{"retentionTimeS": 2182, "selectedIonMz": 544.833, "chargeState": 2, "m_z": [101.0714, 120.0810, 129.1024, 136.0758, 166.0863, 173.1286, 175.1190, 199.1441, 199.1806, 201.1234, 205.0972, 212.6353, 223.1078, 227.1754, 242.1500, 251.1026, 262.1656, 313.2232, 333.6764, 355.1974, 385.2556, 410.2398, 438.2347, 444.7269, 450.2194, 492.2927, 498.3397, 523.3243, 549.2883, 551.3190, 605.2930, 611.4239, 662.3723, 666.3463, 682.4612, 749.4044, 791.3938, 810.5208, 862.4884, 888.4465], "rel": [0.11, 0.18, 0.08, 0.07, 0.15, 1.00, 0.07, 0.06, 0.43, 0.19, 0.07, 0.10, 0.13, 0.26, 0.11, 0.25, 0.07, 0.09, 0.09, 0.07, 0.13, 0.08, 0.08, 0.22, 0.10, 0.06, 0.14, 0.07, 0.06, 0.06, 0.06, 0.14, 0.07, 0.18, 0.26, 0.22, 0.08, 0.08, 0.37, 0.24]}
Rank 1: LLLSLVSSEK 0.99
Formula: C49H89N11O16; Intensity explained: 25%; Bond coverage: 5 of 9; Protein match: Dot/Icm T4SS effector Lem1 (lem1, A0AAN5Q353); Protein positions: 212-221; Measured neutral mass: 1087.651 Da; Stretches of unproven order: S7-K10
Ion assignments: y1-H2O (129.1024) | a2 (199.1806) | b2 (227.1754) | y4 (450.2194) | y5 (549.2883) | y6 (662.3723) | y7 (749.4044) | y8 (862.4884)

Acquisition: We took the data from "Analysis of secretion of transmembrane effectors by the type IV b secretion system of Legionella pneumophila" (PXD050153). This sample is of Legionella pneumophila origin. Digest: trypsin. Fragment spectra were generated by HCD and measured on Q Exactive.